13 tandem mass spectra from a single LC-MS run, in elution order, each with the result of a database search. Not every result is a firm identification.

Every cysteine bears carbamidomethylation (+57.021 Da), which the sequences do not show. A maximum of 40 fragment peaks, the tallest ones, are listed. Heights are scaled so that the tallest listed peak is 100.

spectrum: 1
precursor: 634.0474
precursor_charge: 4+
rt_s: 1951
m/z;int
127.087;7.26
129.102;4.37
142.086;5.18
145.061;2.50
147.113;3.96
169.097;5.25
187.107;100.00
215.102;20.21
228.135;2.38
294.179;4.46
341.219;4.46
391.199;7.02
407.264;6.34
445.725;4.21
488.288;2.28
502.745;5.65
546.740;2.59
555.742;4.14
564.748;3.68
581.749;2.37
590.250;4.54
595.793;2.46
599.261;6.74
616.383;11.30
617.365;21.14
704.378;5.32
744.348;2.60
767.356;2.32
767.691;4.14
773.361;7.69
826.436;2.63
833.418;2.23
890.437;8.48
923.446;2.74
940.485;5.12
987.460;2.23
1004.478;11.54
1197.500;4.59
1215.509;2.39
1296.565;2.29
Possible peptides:
1) DVSGSELNHSTNTSVNGEANKPM[Oxidation]K isolated at M+1 (0.85)
Identified fragments:
y1	147.11
y3	391.20
y6	704.38
y7	833.42
y8	890.44
y8 2+	445.73
y9	1004.48
y9 2+	502.75
y11 2+	595.79
y21 3+	744.35
y22 3+	773.36
b2	215.10
y1-H2O	129.10
y8-CH4SO	826.44
y9-CH4SO	940.49
y9-NH3	987.46
b11-NH3 2+	555.74
a2	187.11
internal-SG	145.06
internal-LN	228.14

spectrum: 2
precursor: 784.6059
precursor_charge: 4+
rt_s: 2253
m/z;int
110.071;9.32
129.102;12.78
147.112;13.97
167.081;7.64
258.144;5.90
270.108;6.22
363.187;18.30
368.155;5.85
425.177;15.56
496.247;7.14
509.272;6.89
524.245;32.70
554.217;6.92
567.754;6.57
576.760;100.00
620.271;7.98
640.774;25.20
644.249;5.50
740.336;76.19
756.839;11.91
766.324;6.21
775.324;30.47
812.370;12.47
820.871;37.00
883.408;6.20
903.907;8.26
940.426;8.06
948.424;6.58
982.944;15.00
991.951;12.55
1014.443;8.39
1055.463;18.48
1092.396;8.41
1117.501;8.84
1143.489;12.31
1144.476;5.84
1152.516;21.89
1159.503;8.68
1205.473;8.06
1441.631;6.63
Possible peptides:
1) TEHGVPSQDAHPQQQPSASPN[Deamidated]GASTDYAQK isolated at M+1 (0.90)
Identified fragments:
y1	147.11
y4	509.27
y7	812.37
y8	883.41
y9	940.43
y10	1055.46
y11	1152.52
y11 2+	576.76
y12 2+	620.27
b3	368.16
b4	425.18
b5	524.25
b11	1159.50
b14 2+	756.84
b15 2+	820.87
b18 2+	948.42
b19 2+	991.95
y1-H2O	129.10
y2-NH3	258.14
y11-H2O 2+	567.75
b17-H2O 2+	903.91
b19-H2O 2+	982.94
b22-H2O 2+	1117.50
a5	496.25
internal-PN[Deamidated]G	270.11
immonium H	110.07

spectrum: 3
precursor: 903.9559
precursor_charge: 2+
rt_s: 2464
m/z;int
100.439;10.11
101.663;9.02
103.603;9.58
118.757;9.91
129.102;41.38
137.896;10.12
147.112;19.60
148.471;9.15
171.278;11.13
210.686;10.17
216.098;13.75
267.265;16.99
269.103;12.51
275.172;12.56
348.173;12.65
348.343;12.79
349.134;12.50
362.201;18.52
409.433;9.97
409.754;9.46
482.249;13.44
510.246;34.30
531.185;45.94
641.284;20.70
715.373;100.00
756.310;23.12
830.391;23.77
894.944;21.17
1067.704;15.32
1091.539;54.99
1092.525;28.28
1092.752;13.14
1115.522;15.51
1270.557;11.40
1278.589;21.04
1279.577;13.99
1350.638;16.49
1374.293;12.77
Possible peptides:
1) KISQAYGDIDPQQSQK isolated at M+1 (0.90)
Identified fragments:
y1	147.11
y2	275.17
y3	362.20
y6	715.37
y7	830.39
y10	1115.52
y11	1278.59
b10	1091.54
y1-H2O	129.10
precursor-NH3 2+	894.94

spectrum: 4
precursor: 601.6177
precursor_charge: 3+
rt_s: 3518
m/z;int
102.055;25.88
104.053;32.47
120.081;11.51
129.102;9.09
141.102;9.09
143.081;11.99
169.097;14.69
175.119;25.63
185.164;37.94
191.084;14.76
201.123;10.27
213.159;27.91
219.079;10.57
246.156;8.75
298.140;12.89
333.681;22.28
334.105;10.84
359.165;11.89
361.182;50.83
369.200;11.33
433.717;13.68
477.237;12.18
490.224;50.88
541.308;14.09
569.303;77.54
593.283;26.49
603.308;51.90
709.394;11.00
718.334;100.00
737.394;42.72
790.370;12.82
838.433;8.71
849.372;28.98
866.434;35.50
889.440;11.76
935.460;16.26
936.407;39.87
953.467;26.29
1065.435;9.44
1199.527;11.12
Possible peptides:
1) SDRPLPAESMDLEGER isolated at M+1 (0.99)
Identified fragments:
y1	175.12
y3	361.18
y4	490.22
y5	603.31
y6	718.33
y7	849.37
y8	936.41
b3	359.17
b5	569.30
b6 2+	333.68
b7	737.39
b7 2+	369.20
b8	866.43
b8 2+	433.72
b9	953.47
b9 2+	477.24
b11	1199.53
b9-H2O	935.46
a5	541.31
a7	709.39
internal-PA-CO	141.10
internal-PA	169.10
internal-SM-CO	191.08
internal-SM	219.08
internal-PAE	298.14
internal-SMD	334.11
immonium E	102.06
immonium M	104.05

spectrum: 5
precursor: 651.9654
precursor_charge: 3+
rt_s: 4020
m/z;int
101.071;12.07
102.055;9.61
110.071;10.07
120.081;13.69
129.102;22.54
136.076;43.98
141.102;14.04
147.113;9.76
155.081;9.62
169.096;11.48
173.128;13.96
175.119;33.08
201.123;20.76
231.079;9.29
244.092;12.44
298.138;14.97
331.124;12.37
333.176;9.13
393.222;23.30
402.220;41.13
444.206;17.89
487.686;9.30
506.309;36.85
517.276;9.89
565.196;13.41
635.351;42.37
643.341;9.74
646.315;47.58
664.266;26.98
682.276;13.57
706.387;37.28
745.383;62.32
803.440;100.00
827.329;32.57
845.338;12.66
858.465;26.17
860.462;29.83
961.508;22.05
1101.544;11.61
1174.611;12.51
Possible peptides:
1) ESDNHVYM[Oxidation]TGPAEIAFR isolated at M+1 (0.99)
Identified fragments:
y1	175.12
y3	393.22
y4	506.31
y5	635.35
y6	706.39
y7	803.44
y7 2+	402.22
y8	860.46
y9	961.51
b6	682.28
b7	845.34
b5-H2O	565.20
b6-H2O	664.27
b7-H2O	827.33
b8-H2O 2+	487.69
a1	102.06
internal-PA-CO	141.10
internal-GP	155.08
internal-PA	169.10
internal-PAE	298.14
immonium H	110.07
immonium F	120.08
immonium Y	136.08

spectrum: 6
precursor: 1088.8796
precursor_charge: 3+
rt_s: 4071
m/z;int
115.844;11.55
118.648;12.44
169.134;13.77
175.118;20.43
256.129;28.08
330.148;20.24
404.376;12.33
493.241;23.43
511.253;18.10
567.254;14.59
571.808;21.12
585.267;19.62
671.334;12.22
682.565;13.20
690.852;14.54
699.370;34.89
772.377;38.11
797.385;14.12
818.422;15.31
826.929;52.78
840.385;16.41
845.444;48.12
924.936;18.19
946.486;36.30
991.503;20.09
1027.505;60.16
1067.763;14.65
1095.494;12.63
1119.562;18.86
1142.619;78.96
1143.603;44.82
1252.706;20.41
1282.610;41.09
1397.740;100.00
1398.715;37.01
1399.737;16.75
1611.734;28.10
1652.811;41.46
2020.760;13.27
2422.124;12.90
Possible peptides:
1) KVEGQETPGTPGTPMTPGTPGTPVTPSTGQSLR isolated at M+1 (0.90)
Identified fragments:
y1	175.12
y8	845.44
y9	946.49
y11	1142.62
y11 2+	571.81
y14	1397.74
y14 2+	699.37
y17 2+	826.93
y20 2+	991.50
b6	671.33
b7	772.38
b10	1027.51
b13	1282.61
y14-NH3 2+	690.85
y17-NH3 2+	818.42
b16-H2O 2+	797.39
b19-H2O 2+	924.94
internal-TPG	256.13
internal-TPM	330.15
internal-PGTPMT	585.27

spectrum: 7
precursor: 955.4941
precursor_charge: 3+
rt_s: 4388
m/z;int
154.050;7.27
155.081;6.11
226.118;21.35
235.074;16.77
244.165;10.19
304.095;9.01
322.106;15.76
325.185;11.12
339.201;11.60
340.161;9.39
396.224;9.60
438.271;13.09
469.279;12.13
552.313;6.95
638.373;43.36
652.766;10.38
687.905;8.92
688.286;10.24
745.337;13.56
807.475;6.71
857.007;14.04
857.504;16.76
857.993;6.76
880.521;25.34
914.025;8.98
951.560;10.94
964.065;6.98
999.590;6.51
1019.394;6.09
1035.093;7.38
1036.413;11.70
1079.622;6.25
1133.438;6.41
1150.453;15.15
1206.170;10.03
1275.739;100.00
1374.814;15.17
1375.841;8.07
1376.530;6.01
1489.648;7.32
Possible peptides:
1) SM[Oxidation]SMGGNNAAVNPGAIVPVQAPVSKPQPK isolated at M+2 (0.90)
Identified fragments:
y2	244.17
y4	469.28
y8	880.52
y9	951.56
y10	1079.62
y12	1275.74
y12 2+	638.37
y13	1374.81
y13 2+	687.91
y17 2+	857.01
y18 2+	914.03
b2	235.07
b3	322.11
b11	1036.41
b12	1150.45
b3-H2O	304.10
b11-NH3	1019.39
b12-NH3	1133.44
internal-PG	155.08
internal-PQ	226.12
internal-PVQ	325.19
internal-PGAI	339.20
internal-NPGA	340.16
internal-PVQA	396.22
internal-PGAIV	438.27
y17 2+ isotope	857.50

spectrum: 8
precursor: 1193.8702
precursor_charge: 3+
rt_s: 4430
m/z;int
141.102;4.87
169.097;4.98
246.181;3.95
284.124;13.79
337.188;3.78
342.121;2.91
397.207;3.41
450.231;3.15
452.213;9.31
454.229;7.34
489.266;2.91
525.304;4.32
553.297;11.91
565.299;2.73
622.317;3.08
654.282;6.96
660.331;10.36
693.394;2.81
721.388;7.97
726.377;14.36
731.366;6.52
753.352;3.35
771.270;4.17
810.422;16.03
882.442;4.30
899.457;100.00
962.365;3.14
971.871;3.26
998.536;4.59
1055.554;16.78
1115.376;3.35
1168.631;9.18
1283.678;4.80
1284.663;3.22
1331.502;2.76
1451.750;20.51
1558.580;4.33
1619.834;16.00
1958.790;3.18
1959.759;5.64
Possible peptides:
1) GHM[Oxidation]WNEDNDSENLSQGGAPAPADLGVPAAGNQDVK isolated at M+2 (0.80)
Identified fragments:
y2	246.18
y4	489.27
y6	660.33
y7	731.37
y9	899.46
y9 2+	450.23
y10	998.54
y11	1055.55
y12	1168.63
y15	1451.75
y15 2+	726.38
y17	1619.83
y17 2+	810.42
b3	342.12
b9	1115.38
b13	1558.58
y9-NH3	882.44
internal-AP-CO	141.10
internal-AP	169.10
internal-PAD	284.12
internal-APAP	337.19
internal-PADL	397.21
internal-PAPAD	452.21
internal-PADLG	454.23
internal-PADLGV	553.30
internal-PAPADL	565.30

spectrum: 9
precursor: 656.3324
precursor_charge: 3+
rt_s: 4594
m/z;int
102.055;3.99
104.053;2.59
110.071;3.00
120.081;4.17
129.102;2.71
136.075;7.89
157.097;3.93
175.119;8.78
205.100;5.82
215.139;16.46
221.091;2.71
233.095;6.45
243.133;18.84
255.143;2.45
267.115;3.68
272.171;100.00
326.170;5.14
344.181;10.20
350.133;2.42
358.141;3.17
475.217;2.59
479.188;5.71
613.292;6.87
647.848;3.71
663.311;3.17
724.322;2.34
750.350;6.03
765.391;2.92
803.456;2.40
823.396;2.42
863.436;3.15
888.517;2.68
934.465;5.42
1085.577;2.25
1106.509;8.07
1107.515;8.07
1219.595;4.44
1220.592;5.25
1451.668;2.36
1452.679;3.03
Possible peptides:
1) IETMLGDTAVAIHPEDPR isolated at M+2 (0.99)
Identified fragments:
y1	175.12
y2	272.17
y5	613.29
y6	750.35
y7	863.44
y8	934.47
b2	243.13
b3	344.18
b4	475.22
y2-NH3	255.14
b3-H2O	326.17
a2	215.14
internal-TM-CO	205.10
internal-TM	233.10
internal-HPED	479.19
immonium E	102.06
immonium M	104.05
immonium H	110.07

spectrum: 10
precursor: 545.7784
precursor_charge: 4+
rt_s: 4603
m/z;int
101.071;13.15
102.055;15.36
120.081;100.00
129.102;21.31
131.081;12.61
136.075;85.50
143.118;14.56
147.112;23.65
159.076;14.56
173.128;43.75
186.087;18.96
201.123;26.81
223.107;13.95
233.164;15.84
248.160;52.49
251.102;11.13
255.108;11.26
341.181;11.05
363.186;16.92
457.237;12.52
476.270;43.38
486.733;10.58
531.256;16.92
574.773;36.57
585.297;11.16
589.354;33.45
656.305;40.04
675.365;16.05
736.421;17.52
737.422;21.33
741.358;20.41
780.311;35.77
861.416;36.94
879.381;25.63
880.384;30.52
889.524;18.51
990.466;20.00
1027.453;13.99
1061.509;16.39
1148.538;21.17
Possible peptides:
1) ANSLAQLGLYSAEGEAEEAKK isolated at M+1 (0.99)
Identified fragments:
y1	147.11
y6	675.37
y9	990.47
y10	1061.51
y10 2+	531.26
y11	1148.54
y11 2+	574.77
y12 2+	656.31
y14 2+	741.36
b2	186.09
b5	457.24
b6	585.30
y1-H2O	129.10
y9-H2O 2+	486.73
b3-H2O	255.11
immonium Q	101.07
immonium E	102.06
immonium Y	136.08

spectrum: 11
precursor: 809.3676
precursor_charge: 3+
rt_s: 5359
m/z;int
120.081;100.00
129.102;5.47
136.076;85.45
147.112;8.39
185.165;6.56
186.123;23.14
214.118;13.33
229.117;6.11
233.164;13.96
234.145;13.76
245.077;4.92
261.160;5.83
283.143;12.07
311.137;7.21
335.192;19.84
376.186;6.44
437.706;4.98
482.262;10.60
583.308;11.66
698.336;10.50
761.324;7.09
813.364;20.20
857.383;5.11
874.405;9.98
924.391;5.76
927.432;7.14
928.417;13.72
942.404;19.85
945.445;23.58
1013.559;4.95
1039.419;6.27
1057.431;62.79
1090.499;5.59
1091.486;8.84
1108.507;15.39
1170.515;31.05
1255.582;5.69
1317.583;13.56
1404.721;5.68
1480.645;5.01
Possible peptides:
1) NVGAGM[Oxidation]TGGLAYFLDEDDTFTSK isolated at M+1 (0.99)
Identified fragments:
y1	147.11
y2	234.15
y3	335.19
y4	482.26
y5	583.31
y6	698.34
y7	813.36
y8	942.40
y9	1057.43
y10	1170.52
y11	1317.58
y12	1480.65
b2	214.12
b9	761.32
b10	874.41
b11	945.45
b12	1108.51
b13	1255.58
y1-H2O	129.10
y8-H2O	924.39
y9-H2O	1039.42
b10-NH3	857.38
b11-H2O	927.43
b11-NH3	928.42
b12-H2O	1090.50
b12-NH3	1091.49
a2	186.12
internal-LD	229.12
internal-FL-CO	233.16
internal-DE	245.08
internal-FL	261.16
internal-YF-CO	283.14
internal-YF	311.14
internal-FLD	376.19
immonium F	120.08
immonium Y	136.08

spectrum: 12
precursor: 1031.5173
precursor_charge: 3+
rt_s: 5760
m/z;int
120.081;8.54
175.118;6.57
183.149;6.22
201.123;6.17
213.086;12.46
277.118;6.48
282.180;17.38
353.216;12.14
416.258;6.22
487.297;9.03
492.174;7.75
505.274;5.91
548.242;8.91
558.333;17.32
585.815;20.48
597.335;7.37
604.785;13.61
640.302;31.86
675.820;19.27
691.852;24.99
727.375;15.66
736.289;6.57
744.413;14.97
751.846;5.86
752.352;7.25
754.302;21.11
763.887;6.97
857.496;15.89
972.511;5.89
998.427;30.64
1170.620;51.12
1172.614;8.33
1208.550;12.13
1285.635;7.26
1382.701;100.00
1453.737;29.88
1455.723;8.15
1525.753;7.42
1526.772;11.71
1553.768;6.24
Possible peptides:
1) VYSM[Oxidation]EQPFPLAASTVAPDPTDLWAAQIR isolated at M+2 (0.99)
Identified fragments:
y1	175.12
y3	416.26
y4	487.30
y5	558.33
y6	744.41
y7	857.50
y8	972.51
y10	1170.62
y10 2+	585.82
y11	1285.64
y12	1382.70
y12 2+	691.85
y13	1453.74
y13 2+	727.38
b6	754.30
b8	998.43
b10	1208.55
b6-H2O	736.29
internal-TV	201.12
internal-PD	213.09
internal-PLA	282.18
internal-PLAA	353.22
internal-SM[Oxidation]EQ	492.17
internal-PFPLAA	597.34
immonium F	120.08

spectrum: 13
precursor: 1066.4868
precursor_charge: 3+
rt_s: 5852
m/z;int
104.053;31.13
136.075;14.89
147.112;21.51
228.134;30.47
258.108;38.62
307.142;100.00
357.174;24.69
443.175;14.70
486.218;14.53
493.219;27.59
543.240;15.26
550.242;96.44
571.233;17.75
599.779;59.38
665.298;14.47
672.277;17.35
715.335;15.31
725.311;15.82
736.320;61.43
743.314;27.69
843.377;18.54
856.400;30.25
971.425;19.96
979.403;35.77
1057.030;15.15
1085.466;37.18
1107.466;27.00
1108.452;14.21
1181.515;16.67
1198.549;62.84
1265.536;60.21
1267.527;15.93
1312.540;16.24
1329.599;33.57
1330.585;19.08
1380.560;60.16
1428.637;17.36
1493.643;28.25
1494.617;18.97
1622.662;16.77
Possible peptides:
1) DPTEQTALDNLM[Oxidation]VQELDGTQNEWGWCK isolated at M+3 (0.90)
Identified fragments:
y1	147.11
y2	307.14
y3	493.22
y4	550.24
y5	736.32
y7	979.40
y8	1107.47
y10	1265.54
y11	1380.56
y12	1493.64
b4	443.18
b5	571.23
b6	672.28
b7	743.31
b8	856.40
b9	971.43
b10	1085.47
b11	1198.55
b7-H2O	725.31
b11-NH3	1181.52
a5	543.24
internal-NL	228.13
internal-EQ	258.11
internal-VQE	357.17
internal-QELD	486.22
immonium M	104.05

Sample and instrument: The sample originates from Marchantia polymorpha. Sample conditions: run type: fraction series; material: thallus with rhizoids; pooled conditions: Tak-1, Tak-2, Mpfer-1, Mpmri-1; extract: strong cation exchange fractionation; fraction: SCX fraction 6. Proteolytic enzyme: trypsin. Precursors were fragmented using HCD; instrument: Q Exactive Plus.